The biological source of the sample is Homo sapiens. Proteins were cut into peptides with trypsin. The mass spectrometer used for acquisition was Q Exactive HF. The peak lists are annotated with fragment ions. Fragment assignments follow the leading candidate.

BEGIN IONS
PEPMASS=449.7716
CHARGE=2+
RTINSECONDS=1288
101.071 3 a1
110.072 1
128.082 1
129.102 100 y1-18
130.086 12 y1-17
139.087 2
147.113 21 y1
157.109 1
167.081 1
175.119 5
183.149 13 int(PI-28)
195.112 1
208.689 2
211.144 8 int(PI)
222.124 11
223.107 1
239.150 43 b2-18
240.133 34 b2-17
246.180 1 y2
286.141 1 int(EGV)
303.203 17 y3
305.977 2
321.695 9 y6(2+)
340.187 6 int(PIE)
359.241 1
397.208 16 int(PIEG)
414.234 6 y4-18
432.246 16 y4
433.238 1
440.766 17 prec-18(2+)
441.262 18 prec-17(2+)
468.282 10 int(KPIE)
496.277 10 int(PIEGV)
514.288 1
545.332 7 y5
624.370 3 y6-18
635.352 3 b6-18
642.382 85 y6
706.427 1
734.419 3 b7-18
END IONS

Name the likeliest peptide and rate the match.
{"QKPIEGVK": "very high"}

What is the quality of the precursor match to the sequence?
theoretical_mz=449.7715; error=+0.3 ppm.

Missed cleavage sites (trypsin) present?
No missed cleavages.

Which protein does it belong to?
Iron-sulfur cluster transfer protein NUBPL (NUBPL, Q8TB37), residues 60 to 67.

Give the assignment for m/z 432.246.
Peak m/z 432.246 -> y4: the last 4 residues (EGVK), charge 1+.